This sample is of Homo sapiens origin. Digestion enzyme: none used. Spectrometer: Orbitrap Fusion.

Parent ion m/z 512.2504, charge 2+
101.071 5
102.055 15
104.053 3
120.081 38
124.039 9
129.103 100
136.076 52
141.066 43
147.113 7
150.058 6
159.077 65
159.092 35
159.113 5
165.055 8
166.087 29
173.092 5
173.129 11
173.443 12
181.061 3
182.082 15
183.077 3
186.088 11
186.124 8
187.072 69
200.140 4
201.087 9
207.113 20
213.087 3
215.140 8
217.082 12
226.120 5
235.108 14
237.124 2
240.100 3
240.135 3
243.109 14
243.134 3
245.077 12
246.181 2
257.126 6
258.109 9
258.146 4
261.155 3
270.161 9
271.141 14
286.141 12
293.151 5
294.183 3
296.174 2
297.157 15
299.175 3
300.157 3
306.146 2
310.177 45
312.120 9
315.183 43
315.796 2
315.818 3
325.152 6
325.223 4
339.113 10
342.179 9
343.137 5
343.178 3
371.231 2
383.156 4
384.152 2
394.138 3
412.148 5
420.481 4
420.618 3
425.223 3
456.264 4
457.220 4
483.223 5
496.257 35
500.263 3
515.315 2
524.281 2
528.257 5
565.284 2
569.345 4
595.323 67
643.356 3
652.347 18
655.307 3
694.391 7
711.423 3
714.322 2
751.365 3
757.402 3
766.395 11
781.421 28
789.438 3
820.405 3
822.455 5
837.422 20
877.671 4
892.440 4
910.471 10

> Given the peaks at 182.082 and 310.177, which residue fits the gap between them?
The spacing of 128.095 matches lysine (K), whose residue mass is 128.095.

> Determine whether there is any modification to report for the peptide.
Negative.

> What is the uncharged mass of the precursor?
Result 1022.486 Da; calc: (m/z − 1.00728) × 2.

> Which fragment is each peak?
182.082 y1
310.177 y2
496.257 y3
595.323 y4
652.347 y5
766.395 y6
837.422 y7
187.072 b2
258.109 b3
714.322 b7
293.151 y2-NH3
820.405 y7-NH3
240.100 b3-H2O
412.148 b5-NH3
159.077 a2
243.109 int ANG
271.141 int NGV
342.179 int ANGV
343.178 int GVW
457.220 int NGVW
102.055 imm(E)
136.076 imm(Y)
159.092 imm(W)

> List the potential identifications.
GEANGVWKY, probability 0.99

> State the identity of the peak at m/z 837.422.
At m/z 837.422 the ion is y7, which denotes the last 7 residues (ANGVWKY), charge 1+.

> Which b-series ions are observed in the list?
b2, b3 and b7.

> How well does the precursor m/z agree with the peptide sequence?
The calculated value is m/z 512.2483, and the resulting error is +4.0 ppm.